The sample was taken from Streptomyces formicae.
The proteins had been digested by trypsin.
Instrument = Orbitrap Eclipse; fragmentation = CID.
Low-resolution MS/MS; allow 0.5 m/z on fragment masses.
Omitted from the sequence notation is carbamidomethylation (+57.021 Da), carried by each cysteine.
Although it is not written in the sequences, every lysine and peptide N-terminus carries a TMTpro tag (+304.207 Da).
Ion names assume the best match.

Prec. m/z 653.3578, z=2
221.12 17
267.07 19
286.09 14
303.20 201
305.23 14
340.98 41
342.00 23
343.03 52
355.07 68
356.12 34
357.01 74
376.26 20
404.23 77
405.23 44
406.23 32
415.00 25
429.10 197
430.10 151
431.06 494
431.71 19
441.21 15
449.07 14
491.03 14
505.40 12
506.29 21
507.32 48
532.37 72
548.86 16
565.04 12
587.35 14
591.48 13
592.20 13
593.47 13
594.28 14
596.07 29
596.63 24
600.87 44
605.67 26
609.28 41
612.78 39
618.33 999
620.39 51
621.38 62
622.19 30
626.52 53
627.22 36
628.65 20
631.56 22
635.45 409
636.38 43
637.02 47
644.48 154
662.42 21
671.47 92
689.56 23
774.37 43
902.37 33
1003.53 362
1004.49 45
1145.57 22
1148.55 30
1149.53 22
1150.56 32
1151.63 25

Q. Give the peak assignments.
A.
| m/z | ion |
|---|---|
| 303.20 | y2 +QR |
| 620.39 | y5 +TTD |
| 774.37 | y7 +PG |
| 902.37 | y8 +Q |
| 404.23 | b1 +V |
| 532.37 | b2 +Q |
| 1003.53 | b7 |
| 376.26 | a1 |
| 644.48 | precursor-H2O^2 |
| 1004.49 | b7 isotope |

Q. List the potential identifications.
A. VQPGTTDQR
Certainty: 95%
Alternative assignments: -